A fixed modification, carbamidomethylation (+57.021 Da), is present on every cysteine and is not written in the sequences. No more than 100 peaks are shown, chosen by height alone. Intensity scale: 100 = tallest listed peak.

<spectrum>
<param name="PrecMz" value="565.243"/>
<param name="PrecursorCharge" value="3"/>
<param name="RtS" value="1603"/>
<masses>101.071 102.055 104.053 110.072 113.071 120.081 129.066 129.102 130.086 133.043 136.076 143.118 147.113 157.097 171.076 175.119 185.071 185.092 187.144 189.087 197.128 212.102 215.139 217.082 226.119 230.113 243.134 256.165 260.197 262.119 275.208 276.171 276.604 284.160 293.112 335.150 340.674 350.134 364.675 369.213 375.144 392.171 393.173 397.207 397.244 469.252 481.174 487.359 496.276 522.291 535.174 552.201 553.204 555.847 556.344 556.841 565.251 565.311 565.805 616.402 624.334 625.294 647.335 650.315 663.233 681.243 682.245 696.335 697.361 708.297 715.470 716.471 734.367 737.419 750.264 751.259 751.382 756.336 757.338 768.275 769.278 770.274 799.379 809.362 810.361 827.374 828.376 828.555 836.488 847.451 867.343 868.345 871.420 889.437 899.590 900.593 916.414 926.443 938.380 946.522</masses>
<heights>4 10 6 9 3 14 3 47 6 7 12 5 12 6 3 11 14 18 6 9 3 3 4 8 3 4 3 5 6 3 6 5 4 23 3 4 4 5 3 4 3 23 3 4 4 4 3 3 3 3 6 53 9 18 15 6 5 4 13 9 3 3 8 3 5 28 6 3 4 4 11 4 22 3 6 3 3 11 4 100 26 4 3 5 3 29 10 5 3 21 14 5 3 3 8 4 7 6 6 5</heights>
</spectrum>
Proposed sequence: FKYEGMAVSECGCR (secure)
Chemical formula: C70H108N20O23S3 | Theoretical neutral mass: 1692.7058 Da | Share of listed intensity explained: 52% | Cleavages seen: 10 of 13 | From protein: Bone morphogenetic protein 10 (BMP10, O95393) | Protein's organism: Homo sapiens | Observed mass: 1692.707 Da | Residues the ladder does not order: F1-K2, Y3-G5
Peak identities: y6 (768.275), y4 (552.201), b7 (827.374), y5 (681.243), y6 13C (769.278), y3 (392.171), y7 (867.343), imm F (120.081), imm Y (136.076), b6 (756.336), y1 (175.119), b7 13C (828.376), imm E (102.055), y4 13C (553.204), internal-SE-CO (189.087), internal-SE (217.082), imm C(cam) (133.043), y8 (938.380), y5 13C (682.245), y6-H2O (750.264), imm M (104.053), y4-NH3 (535.174), b8 (926.443), y5-H2O (663.233), b7-H2O (809.362), internal-YEG (350.134), y7 13C (868.345), b2 (276.171), y2 (335.150), y4++ (276.604), b6 13C (757.338), y6 13C2 (770.274), internal-YE (293.112), a7 (799.379), b5 (625.294), internal-YEGM (481.174), b7-H2O 13C (810.361), y3 13C (393.173), y3-NH3 (375.144)

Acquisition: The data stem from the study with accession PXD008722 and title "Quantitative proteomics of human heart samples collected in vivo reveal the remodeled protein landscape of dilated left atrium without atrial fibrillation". The sample analysed here came from Homo sapiens. The sample: material: right atrium biopsy; clinical group: mitral valve regurgitation; fraction: 9. The digesting enzyme was trypsin. Acquisition details: instrument Q Exactive, fragmentation HCD.